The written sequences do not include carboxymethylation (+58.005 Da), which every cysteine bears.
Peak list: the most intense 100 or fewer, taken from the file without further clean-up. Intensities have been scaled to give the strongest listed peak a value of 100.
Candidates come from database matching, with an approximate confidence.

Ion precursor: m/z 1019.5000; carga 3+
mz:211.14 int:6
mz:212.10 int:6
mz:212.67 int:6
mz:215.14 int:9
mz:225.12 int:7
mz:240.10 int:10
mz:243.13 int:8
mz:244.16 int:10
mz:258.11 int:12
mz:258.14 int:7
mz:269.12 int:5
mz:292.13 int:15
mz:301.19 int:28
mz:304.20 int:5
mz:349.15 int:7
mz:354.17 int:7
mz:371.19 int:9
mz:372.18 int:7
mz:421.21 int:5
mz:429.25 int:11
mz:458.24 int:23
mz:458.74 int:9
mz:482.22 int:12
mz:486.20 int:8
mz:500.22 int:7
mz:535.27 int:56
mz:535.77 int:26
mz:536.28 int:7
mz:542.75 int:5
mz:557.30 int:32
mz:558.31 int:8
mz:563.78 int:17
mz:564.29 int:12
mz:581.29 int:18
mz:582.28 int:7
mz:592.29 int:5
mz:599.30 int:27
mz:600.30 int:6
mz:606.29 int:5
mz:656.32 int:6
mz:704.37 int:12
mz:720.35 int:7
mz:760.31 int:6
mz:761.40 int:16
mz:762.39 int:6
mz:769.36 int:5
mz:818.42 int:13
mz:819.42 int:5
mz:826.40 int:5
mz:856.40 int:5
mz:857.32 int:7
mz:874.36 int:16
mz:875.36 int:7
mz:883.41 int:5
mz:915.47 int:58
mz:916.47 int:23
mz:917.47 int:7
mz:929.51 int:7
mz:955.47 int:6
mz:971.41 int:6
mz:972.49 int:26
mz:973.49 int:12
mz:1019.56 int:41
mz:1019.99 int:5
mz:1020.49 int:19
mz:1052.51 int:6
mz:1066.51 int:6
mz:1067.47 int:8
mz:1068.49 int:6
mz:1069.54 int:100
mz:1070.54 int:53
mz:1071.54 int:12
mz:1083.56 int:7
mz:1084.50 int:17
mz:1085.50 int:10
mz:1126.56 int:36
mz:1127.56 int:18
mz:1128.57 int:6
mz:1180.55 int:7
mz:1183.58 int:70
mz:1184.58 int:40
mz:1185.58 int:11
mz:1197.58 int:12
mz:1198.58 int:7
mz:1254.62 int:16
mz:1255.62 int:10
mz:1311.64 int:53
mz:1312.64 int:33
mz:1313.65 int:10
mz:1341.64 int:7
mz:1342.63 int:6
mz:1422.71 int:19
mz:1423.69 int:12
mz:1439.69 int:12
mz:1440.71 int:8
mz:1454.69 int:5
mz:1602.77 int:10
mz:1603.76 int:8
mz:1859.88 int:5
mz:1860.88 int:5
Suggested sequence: ELEQVCNPIISGLYQGAGGPGPGGFGAQGPK (high)
Theoretical neutral mass: 3055.4709 Da
Precursor mass error: +2.4 ppm
Matched intensity: 88%
Bond coverage: 25 of 30
Observed mass: 3055.478 Da
Residues whose order the peaks leave open: E1-L2, Q4-V5, S11-G12, G26-A27, P30-K31
What each peak is:
ion	m/z
internal-PI	211.14
internal-NP	212.10
a_2	215.14
b_2-H2O	225.12
internal-EQ-H2O	240.10
b_2	243.13
y_2	244.16
internal-EQ	258.11
internal-ISG	258.14
internal-GGPG	269.12
internal-YQ	292.13
y_3	301.19
internal-YQG	349.15
internal-AQGP	354.17
internal-LEQ	371.19
b_3	372.18
internal-SGLY	421.21
y_4	429.25
y_10²⁺	458.24
y_10²⁺ M+1	458.74
b_4-H2O	482.22
internal-CNPI	486.20
y_12²⁺	535.27
y_12²⁺ M+1	535.77
y_12²⁺ M+2	536.28
y_6	557.30
y_6 M+1	558.31
y_13²⁺	563.78
y_13²⁺ M+1	564.29
b_5-H2O	581.29
b_5-NH3	582.28
y_14²⁺	592.29
b_5	599.30
b_5 M+1	600.30
y_16²⁺	656.32
y_7	704.37
y_17²⁺	720.35
b_6	760.31
y_8	761.40
y_8 M+1	762.39
y_9	818.42
y_9 M+1	819.42
b_7	874.36
b_7 M+1	875.36
y_10	915.47
y_10 M+1	916.47
y_10 M+2	917.47
y_11-NH3	955.47
b_8	971.41
y_11	972.49
y_11 M+1	973.49
y_12-NH3	1052.51
b_9-NH3	1067.47
y_12	1069.54
y_12 M+1	1070.54
y_12 M+2	1071.54
y_24-NH3²⁺	1083.56
b_9	1084.50
b_9 M+1	1085.50
y_13	1126.56
y_13 M+1	1127.56
y_13 M+2	1128.57
b_10-NH3	1180.55
y_14	1183.58
y_14 M+1	1184.58
y_14 M+2	1185.58
b_10	1197.58
b_10 M+1	1198.58
y_15	1254.62
y_15 M+1	1255.62
y_16	1311.64
y_16 M+1	1312.64
y_16 M+2	1313.65
b_12	1341.64
y_17	1439.69
y_17 M+1	1440.71
y_18	1602.77
y_18 M+1	1603.76
y_21	1859.88
y_21 M+1	1860.88

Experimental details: Organisms in this study: Callithrix jacchus and Mus musculus. Recorded for this sample: health: normal; time: adult; extract: postsynaptic density fraction. The digest was prepared with trypsin. The instrument was Q Exactive HF-X, and the fragmentation method was HCD.